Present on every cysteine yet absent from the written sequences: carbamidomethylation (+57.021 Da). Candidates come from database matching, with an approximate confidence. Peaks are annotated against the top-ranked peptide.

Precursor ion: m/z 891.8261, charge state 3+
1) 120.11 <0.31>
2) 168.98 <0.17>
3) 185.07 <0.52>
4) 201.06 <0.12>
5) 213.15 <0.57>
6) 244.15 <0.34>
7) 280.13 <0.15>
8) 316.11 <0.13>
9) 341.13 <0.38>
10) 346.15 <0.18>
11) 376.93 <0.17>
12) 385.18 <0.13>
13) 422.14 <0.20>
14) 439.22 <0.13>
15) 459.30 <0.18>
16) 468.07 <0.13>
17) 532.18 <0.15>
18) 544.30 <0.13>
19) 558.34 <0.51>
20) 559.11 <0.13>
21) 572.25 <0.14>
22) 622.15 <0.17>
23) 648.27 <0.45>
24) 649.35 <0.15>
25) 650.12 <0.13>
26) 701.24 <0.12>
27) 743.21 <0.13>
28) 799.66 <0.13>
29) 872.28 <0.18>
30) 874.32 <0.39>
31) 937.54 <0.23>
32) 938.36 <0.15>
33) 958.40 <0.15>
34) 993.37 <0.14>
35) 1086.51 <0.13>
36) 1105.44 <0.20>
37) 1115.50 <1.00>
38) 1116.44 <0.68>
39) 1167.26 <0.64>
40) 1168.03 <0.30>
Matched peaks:
ion	m/z
y2 +PK	244.15
y6	648.27
y10	1115.50
y10^2	558.34
y12^3 +FL	459.30
y20^2	1167.26
b2 +VL	213.15
b3 +Q	341.13
a2	185.07
imm F	120.11
y6 M+1	649.35
y10 M+1	1116.44
Best match: VLQPFTLLEQEFLPLEQPLGHPK - fairly high, 90%
Modified residues: none
Elemental formula: C127H197N29O34
Theoretical neutral mass: 2672.4578 Da
Precursor error: -0.5 ppm
Share of listed intensity explained: 55%
Backbone bonds with an ion: 6 of 22
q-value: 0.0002
Measured neutral mass: 2672.456 Da
Order taken from the database: V1-L2, P4-E11, F12-L13, P14-Q17, P18-H21, P22-K23

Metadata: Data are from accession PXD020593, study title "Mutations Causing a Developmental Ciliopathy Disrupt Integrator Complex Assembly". The study's record names Drosophila melanogaster and Homo sapiens. Experimental condition: strain: S2. Protein digestion was performed with trypsin. The peptides were measured on Orbitrap Fusion. Low-resolution MS/MS; allow 0.5 m/z on fragment masses.